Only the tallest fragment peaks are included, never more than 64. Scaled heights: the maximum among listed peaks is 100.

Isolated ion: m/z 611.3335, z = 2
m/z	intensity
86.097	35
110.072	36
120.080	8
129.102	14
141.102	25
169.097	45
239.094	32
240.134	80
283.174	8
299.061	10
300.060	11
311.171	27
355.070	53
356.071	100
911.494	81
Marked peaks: y8 at 911.494; b2 at 169.097; b3 at 240.134; b4 at 311.171; a2 at 141.102; a4 at 283.174; imm L/I at 86.097
Candidate peptides: {"PAAAPATPEIQR": "80%", "something unlisted": "20%"}

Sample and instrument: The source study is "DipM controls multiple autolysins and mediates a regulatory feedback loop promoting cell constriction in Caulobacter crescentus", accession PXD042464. Origin (species): Caulobacter vibrioides. The sample: strain: NA1000 derivative; material: cells; extract: anti-FLAG co-immunoprecipitation after formaldehyde crosslinking. Protein digestion was performed with trypsin. Note that the data were acquired on Q Exactive Plus with HCD fragmentation.